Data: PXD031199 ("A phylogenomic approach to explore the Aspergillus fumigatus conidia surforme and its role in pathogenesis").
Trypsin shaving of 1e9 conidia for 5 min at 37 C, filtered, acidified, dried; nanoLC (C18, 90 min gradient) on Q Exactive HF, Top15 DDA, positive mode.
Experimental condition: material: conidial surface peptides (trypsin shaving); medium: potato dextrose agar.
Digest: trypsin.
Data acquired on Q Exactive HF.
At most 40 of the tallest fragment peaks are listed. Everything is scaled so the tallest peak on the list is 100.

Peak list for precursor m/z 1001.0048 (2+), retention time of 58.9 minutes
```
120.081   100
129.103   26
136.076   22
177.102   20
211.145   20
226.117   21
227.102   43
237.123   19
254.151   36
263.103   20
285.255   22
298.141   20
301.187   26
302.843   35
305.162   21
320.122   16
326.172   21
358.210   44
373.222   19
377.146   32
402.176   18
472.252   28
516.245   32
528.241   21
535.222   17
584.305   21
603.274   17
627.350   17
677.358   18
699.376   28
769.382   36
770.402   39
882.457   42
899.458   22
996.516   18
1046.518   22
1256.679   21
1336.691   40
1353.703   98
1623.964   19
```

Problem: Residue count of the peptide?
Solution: Residues: 20.

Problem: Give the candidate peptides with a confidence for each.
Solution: AGGFDSLPPLFEANINGPGK
Confidence in the match: confident

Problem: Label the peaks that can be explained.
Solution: 120.08 [imm F], 129.10 [y1-H2O], 211.15 [internal-LP], 263.10 [internal-FD], 301.19 [y3], 320.12 [internal-GFD], 358.21 [y4], 377.15 [internal-GGFD], 472.25 [y5], 535.22 [b6], 584.31 [internal-PPLFE], 677.36 [y13^2], 699.38 [y7], 770.40 [y8], 899.46 [y9], 1046.52 [y10], 1256.68 [y12], 1336.69 [y13-NH3], 1353.70 [y13]